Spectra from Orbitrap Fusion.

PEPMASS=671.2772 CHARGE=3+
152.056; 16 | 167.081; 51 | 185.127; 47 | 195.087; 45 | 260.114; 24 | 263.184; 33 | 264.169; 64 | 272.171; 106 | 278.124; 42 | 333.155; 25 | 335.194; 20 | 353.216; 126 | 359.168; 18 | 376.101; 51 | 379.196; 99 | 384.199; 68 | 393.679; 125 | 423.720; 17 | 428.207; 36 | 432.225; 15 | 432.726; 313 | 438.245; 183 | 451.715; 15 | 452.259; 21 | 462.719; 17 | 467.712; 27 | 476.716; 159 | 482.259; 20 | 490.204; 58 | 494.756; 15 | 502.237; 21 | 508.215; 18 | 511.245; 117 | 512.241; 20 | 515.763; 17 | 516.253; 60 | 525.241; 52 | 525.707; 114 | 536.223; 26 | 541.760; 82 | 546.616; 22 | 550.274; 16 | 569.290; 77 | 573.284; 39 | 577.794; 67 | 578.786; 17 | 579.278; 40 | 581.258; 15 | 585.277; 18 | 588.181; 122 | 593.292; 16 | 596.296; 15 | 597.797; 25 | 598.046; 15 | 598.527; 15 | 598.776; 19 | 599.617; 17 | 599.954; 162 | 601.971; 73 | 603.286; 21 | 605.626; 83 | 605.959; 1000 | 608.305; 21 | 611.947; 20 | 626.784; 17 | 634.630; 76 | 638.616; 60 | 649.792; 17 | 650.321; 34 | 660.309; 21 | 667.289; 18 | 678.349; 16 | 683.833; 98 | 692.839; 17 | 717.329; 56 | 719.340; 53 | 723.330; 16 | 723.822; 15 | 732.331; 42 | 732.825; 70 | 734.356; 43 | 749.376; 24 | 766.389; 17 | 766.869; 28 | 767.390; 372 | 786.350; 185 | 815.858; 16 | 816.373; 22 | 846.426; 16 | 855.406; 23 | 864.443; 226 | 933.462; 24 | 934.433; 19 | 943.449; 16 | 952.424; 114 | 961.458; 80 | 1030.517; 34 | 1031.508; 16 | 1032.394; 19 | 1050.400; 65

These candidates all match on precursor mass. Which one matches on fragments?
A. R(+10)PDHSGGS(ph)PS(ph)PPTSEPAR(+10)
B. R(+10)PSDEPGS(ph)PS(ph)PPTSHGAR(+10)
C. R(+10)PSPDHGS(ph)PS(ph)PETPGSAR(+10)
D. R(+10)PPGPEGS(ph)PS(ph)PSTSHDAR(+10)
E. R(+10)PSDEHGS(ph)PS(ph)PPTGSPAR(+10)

Choice A (R(+10)PDHSGGS(ph)PS(ph)PPTSEPAR(+10)). How many b and y ions match? 15 for A, 2 for B, 3 for C, 2 for D and 4 for E.

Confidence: confident, 99%
Peak labels:
mz,ion
185.127,y1
353.216,y3
482.259,y4
569.290,y5
767.390,y7
384.199,y7^2
864.443,y8
432.726,y8^2
264.169,b2
379.196,b3
516.253,b4
603.286,b5
660.309,b6
717.329,b7
359.168,b7^2
749.376,y7-H2O
846.426,y8-H2O
423.720,y8-H2O^2
933.462,y9-H3PO4
1030.517,y10-H3PO4
515.763,y10-H3PO4^2
585.277,b5-H2O
786.350,b8-H3PO4
393.679,b8-H3PO4^2
1050.400,b10-H3PO4
525.707,b10-H3PO4^2
638.616,p-H3PO4^3
512.241,internal PPTSE
1031.508,y10-H3PO4 iso1